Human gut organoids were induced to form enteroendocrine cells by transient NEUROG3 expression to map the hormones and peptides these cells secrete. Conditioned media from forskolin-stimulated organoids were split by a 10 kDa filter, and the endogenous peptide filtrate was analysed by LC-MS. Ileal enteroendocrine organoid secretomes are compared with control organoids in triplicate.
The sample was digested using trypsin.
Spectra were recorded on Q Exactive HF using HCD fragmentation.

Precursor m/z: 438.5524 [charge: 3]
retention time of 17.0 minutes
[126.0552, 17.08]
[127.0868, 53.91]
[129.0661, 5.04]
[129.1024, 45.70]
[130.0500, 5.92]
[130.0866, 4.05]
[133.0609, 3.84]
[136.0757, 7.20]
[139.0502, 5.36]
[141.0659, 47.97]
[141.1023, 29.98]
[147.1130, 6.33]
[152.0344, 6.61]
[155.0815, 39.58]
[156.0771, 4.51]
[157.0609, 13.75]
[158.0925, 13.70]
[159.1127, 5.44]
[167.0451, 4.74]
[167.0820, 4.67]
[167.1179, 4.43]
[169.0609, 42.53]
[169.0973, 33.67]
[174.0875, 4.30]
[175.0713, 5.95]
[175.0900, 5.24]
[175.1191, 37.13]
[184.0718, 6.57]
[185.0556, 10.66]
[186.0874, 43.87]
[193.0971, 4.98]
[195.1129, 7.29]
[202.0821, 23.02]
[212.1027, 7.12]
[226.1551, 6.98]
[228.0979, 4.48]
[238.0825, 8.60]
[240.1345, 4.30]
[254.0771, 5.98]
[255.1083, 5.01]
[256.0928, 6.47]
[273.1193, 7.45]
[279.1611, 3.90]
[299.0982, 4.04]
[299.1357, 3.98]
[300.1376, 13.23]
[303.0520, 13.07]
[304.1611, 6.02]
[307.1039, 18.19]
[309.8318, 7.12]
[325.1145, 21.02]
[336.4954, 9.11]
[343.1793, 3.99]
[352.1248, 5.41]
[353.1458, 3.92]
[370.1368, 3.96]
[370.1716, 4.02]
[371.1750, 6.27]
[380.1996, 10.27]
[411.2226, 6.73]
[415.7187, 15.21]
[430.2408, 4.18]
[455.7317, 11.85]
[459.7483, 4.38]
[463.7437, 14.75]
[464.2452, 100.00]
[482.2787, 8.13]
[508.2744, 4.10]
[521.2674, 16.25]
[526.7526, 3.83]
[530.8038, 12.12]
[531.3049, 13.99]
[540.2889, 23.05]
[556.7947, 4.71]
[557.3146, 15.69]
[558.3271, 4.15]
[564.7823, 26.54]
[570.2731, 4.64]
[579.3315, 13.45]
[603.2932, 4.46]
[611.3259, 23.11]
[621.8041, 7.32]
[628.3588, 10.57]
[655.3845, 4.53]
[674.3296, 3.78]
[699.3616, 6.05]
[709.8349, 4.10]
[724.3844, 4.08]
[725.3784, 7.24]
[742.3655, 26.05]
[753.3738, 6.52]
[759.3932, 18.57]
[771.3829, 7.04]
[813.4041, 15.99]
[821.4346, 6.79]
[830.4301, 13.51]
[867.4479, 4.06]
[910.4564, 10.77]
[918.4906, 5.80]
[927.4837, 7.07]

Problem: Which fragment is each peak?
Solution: 175.1191 y(1) +R; 304.1611 y(2) +E; 557.3146 y(4) +PR; 279.1611 y(4)++; 628.3588 y(5) +A; 759.3932 y(6) +M; 380.1996 y(6)++; 830.4301 y(7) +A; 415.7187 y(7)++; 927.4837 y(8) +P; 464.2452 y(8)++; 521.2674 y(9)++ +N; 564.7823 y(10)++ +S; 621.8041 y(11)++ +N; 186.0874 b(2) +AN; 273.1193 b(3) +S; 540.2889 y(4)-NH3; 611.3259 y(5)-NH3; 742.3655 y(6)-NH3; 813.4041 y(7)-NH3; 910.4564 y(8)-NH3; 455.7317 y(8)-NH3++; 169.0609 b(2)-NH3; 255.1083 b(3)-H2O; 256.0928 b(3)-NH3; 370.1368 b(4)-NH3; 158.0925 a(2); 141.1023 int PA-CO; 169.0973 int PA; 174.0875 int NS-CO; 184.0718 int NS-H2O; 202.0821 int NS; 212.1027 int NP; 299.1357 int SNP; 300.1376 int PAM; 370.1716 int SNPA; 371.1750 int PAMA

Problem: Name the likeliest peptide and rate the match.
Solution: ANSNPAMAPRER
Match probability: 99%

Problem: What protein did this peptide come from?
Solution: Somatostatin (SST, P61278), residues 90 to 101.

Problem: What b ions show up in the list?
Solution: b2 and b3.

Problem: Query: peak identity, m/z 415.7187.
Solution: m/z 415.7187: y(7)++, the last 7 residues (AMAPRER), charge 2+.

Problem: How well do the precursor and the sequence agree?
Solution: From the calculated m/z, 438.5508, an error of +3.6 ppm follows.